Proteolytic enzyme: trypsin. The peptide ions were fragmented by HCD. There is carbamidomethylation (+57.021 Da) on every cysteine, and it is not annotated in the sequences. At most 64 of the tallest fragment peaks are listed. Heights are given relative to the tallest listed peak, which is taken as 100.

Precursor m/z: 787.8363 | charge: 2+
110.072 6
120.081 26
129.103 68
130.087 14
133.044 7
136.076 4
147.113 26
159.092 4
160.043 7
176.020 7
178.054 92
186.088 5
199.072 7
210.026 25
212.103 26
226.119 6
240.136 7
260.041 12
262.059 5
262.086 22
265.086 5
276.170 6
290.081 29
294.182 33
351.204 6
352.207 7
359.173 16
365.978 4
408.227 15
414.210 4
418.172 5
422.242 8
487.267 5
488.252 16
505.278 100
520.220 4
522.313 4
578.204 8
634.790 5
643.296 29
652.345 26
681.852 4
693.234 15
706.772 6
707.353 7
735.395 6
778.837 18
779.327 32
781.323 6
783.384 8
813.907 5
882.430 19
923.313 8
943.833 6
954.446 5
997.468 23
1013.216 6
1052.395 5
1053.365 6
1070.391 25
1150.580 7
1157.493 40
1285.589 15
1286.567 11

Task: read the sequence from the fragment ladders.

The neutral mass of the precursor (m/z 787.8363, 2+) is 1573.658 Da.

From the C-terminus, the y series, with water plus one proton (19.018) as its origin:
y1 147.113: +128.095 = K
y2 294.182: +147.069 = F
y3 408.227: +114.045 = N
y4 505.278: +97.051 = P
y5 652.345: +147.067 = F
y7 882.430: +230.085 = perhaps E + T (order unknown)
y8 997.468: +115.038 = D
y9 1157.493: +160.025 = C(+57.02)
y10 1285.589: +128.096 = K
Interval from the last y ion to the full peptide (MH+): 289.08 = perhaps C(+57.02) + E (order unknown)

With a proton (1.007) as the starting point, the b ladder from the N-terminus reads:
b2 290.081: +289.074 = perhaps C(+57.02) + E (order unknown)
b3 418.172: +128.091 = K
b4 578.204: +160.032 = C(+57.02)
b5 693.234: +115.030 = D
b7 923.313: +230.079 = perhaps E + T (order unknown)
b8 1070.391: +147.078 = F

Combined: [289.074 Da]KCD[230.079 Da]FPNFK. These steps give only the mass of each gap.

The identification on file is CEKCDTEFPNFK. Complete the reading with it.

289.074: C[+57.0215]E, 289.073 by calculation
230.079: TE, 230.090 by calculation
Peptide mass: 1573.654 Da (calculated).

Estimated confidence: high
Assignments:
y1 147.113
y2 294.182
y3 408.227
y4 505.278
y5 652.345
y7 882.430
y8 997.468
y9 1157.493
y10 1285.589
y10++ 643.296
b2 290.081
b3 418.172
b4 578.204
b5 693.234
b7 923.313
b8 1070.391
y1-H2O 129.103
y1-NH3 130.087
y2-H2O 276.170
y4-H2O 487.267
y4-NH3 488.252
y10-NH3++ 634.790
b8-H2O 1052.395
b8-NH3 1053.365
a1 133.044
a2 262.086
prec-H2O++ 778.837
prec-NH3++ 779.327
internal PN 212.103
internal FPN 359.173
Imm-F 120.081